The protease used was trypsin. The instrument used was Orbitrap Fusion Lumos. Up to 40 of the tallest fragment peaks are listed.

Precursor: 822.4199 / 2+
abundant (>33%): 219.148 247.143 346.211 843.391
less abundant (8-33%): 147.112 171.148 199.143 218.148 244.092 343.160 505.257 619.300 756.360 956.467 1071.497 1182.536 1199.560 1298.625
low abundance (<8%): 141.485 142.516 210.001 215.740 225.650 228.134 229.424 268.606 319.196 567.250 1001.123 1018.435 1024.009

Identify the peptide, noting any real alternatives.
FVVVQDISHNADTAK
Reliability: very strong
Other candidates: -

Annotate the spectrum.
147.112 → y1
171.148 → int(VV-CO)
199.143 → int(VV)
218.148 → y2
219.148 → a2
228.134 → int(VQ)
244.092 → int(QD)
247.143 → b2
319.196 → y3
343.160 → int(VQD)
346.211 → b3
505.257 → y5
619.300 → y6
756.360 → y7
843.391 → y8
956.467 → y9
1071.497 → y10
1182.536 → y11-NH3
1199.560 → y11
1298.625 → y12

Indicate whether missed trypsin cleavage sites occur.
Zero missed sites.

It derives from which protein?
Assimilatory nitrate reductase (NADH) beta subunit / assimilatory nitrate reductase (NADH) alpha subunit apoprotein (Fjoh_4633, A5FAY2), residues 425 to 439.

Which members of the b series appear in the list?
b2 and b3.